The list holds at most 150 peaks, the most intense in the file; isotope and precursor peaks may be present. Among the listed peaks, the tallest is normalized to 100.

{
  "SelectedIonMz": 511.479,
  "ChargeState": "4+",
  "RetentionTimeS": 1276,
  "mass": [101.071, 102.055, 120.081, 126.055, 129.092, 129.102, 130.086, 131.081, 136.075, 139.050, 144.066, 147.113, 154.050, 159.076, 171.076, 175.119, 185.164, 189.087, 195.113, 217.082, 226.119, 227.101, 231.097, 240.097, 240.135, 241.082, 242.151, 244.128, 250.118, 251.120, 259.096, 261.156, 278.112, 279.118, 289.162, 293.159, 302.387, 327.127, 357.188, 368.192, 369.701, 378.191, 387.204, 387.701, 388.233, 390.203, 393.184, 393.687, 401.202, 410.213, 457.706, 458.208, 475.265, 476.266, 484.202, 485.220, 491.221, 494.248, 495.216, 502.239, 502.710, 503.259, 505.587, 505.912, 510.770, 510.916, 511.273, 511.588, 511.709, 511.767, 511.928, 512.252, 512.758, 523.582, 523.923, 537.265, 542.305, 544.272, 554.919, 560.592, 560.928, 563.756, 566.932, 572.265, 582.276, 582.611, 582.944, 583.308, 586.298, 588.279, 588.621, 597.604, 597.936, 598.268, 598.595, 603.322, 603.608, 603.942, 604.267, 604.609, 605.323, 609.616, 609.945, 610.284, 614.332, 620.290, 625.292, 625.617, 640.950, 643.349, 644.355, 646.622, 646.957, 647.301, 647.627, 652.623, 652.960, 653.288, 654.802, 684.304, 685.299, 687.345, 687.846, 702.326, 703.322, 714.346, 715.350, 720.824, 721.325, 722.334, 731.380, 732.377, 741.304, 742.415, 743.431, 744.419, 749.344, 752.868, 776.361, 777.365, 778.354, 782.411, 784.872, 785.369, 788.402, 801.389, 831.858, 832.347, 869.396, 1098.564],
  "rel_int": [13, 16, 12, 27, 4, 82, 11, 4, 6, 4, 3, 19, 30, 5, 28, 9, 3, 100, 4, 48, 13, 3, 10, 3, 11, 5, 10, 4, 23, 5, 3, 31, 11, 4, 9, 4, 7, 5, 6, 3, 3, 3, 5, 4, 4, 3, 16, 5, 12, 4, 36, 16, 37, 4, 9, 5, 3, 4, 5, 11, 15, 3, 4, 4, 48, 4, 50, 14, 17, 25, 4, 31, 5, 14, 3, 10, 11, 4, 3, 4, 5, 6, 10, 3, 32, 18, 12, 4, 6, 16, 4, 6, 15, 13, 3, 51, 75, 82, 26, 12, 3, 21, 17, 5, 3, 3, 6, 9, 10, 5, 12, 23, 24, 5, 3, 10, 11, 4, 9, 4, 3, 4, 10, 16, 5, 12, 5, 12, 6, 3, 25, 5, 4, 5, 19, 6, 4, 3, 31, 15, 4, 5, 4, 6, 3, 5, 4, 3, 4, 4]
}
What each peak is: 147.113 -> y1, 261.156 -> y2, 131.081 -> y2^2+, 390.203 -> y3, 537.265 -> y4, 684.304 -> y5, 720.824 -> y11^2+, 784.872 -> y12^2+, 523.582 -> y12^3+, 609.616 -> y14^3+, 652.623 -> y15^3+, 217.082 -> b2, 129.102 -> y1-H2O, 130.086 -> y1-NH3, 244.128 -> y2-NH3, 654.802 -> y10-NH3^2+, 752.868 -> y12-CH4SO^2+, 776.361 -> y12-NH3^2+, 189.087 -> a2, 101.071 -> immonium Q, 102.055 -> immonium E, 120.081 -> immonium F, 609.945 -> y14^3+ iso1, 610.284 -> y14^3+ iso2, 652.960 -> y15^3+ iso1, 721.325 -> y11^2+ iso1, 785.369 -> y12^2+ iso1
Possible identities: {"SEEEKDQEKQQM[Oxidation]FENK": "99%"}
Monoisotopic mass: 2041.8899 Da; Intensity explained: 27%; Bond coverage: 9 of 15

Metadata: The analysed material came from Homo sapiens. Digest: trypsin. Fragmentation technique: HCD.